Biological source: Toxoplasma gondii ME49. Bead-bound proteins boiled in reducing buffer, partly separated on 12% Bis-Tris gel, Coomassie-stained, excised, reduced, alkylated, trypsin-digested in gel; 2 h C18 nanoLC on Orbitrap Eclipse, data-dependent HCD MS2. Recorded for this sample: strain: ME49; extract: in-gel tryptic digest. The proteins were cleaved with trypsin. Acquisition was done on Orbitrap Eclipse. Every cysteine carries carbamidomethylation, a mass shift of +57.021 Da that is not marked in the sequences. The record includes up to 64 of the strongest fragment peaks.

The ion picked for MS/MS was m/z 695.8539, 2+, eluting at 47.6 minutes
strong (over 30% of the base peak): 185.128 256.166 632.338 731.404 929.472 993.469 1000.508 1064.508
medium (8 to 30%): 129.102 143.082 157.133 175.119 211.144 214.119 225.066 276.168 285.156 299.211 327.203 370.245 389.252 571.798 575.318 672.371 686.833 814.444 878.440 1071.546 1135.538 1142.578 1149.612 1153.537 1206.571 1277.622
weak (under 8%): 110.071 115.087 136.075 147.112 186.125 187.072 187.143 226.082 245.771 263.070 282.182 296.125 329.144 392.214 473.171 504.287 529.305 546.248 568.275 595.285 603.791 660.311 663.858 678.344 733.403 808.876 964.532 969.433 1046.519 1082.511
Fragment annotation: 632.34 [y6+], 185.13 [b2+], 256.17 [b3+], 993.47 [y9+], 731.40 [y7+], 1000.51 [y10-CH4SO+], 1064.51 [y10+], 929.47 [y9-CH4SO+], 878.44 [y8+], 1071.55 [y11-CH4SO+], 1135.54 [y11+], 814.44 [y8-CH4SO+], 327.20 [b4+], 157.13 [a2+], 1206.57 [y12+], 1142.58 [y12-CH4SO+], 389.25 [y3+], 214.12 [AAA internal], 175.12 [y1+], 276.17 [y2+], 575.32 [y5+], 299.21 [a4+], 143.08 [AA internal], 285.16 [AAAA internal], 571.80 [y12-CH4SO++], 1277.62 [y13+], 568.28 [y11++], 329.14 [AAAD internal], 660.31 [b7+], 603.79 [y12++], 663.86 [prec-CH4SO++], 263.07 [DM(+15.99) internal], 595.29 [y12-NH3++], 115.09 [AA-CO internal], 187.07 [AD internal]
Call: LAAAADM(+15.99)VGADITR
Reliability: 99%
Other candidates: none close
Modified residues: oxidation on M7; Elemental formula: C57H99N17O21S; Calculated monoisotopic mass: 1389.6922 Da; Bonds covered: 12 of 13; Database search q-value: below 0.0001; Taxon: Toxoplasma gondii; Neutral mass: 1389.693 Da